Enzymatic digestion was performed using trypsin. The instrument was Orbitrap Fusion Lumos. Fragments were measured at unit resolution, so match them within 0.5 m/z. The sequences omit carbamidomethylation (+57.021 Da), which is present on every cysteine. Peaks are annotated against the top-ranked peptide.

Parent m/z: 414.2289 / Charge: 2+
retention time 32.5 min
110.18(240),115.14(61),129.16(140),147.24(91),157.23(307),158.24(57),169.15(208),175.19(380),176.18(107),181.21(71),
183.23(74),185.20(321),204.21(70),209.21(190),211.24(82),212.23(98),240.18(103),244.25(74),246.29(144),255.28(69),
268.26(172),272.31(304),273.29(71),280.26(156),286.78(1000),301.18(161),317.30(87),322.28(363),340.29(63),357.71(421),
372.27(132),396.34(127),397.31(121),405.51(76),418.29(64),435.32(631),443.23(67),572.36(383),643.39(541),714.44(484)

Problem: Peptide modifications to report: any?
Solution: No modifications to list.

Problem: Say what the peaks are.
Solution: {"175.19": "y1 +R", "272.31": "y2 +P", "435.32": "y3 +Y", "572.36": "y4 +H", "286.78": "y4++", "643.39": "y5 +A", "322.28": "y5++", "714.44": "y6 +A", "357.71": "y6++", "185.20": "b2 +IA", "255.28": "y2-NH3", "418.29": "y3-NH3", "157.23": "a2", "405.51": "p-H2O++", "110.18": "immonium H"}

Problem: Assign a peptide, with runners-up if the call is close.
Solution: IAAHYPR - 0.99

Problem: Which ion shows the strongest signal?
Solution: For m/z 286.78, the assignment is y4++: the last 4 residues (HYPR), charge 2+.